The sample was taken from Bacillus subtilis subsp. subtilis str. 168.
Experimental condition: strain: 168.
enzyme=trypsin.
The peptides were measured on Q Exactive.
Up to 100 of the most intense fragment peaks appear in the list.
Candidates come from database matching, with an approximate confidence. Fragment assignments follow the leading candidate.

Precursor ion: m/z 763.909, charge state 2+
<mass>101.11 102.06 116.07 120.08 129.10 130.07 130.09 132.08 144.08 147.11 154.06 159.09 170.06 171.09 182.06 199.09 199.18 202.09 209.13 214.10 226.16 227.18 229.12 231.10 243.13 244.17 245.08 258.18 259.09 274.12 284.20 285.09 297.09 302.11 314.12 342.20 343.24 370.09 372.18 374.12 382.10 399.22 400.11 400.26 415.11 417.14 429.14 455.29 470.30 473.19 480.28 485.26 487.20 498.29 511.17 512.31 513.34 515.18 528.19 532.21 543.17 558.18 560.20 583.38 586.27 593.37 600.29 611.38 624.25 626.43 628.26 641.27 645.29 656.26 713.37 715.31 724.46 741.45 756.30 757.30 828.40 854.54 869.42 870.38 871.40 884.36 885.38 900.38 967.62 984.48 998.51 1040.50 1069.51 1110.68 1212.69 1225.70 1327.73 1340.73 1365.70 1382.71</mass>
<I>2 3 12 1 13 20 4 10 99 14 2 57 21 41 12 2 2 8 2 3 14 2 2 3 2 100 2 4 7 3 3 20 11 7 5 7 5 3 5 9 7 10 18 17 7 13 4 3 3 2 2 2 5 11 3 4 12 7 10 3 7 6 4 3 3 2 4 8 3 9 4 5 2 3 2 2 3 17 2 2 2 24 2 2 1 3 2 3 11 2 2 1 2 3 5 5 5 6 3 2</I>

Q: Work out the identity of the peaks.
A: 147.11 = y1 +K; 244.17 = y2 +P; 343.24 = y3 +V; 400.26 = y4 +G; 513.34 = y5 +L; 626.43 = y6 +I; 741.45 = y7 +D; 854.54 = y8 +L; 967.62 = y9 +L; 1110.68 = y10 +E[Methyl]; 1225.70 = y11 +D; 1340.73 = y12 +D; 302.11 = b2 +WD; 417.14 = b3 +D; 560.20 = b4 +E[Methyl]; 129.10 = y1-H2O; 130.09 = y1-NH3; 226.16 = y2-H2O; 274.12 = a2; 532.21 = a4; 284.20 = int. ILG; 342.20 = int. LLD; 372.18 = int. DE[Methyl]L; 374.12 = int. DDE[Methyl]; 399.22 = int. DILG; 455.29 = int. LLDI; 485.26 = int. DE[Methyl]LL; 487.20 = int. DDE[Methyl]L; 101.11 = immonium K; 159.09 = immonium W

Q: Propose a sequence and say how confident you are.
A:
#1 WDDE[Methyl]LLDILGVPK (fairly high)

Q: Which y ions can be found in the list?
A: y1, y2, y3, y4, y5, y6, y7, y8, y9, y10, y11 and y12.

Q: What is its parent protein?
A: Glycerol kinase (glpK, P18157), residues 198 to 210.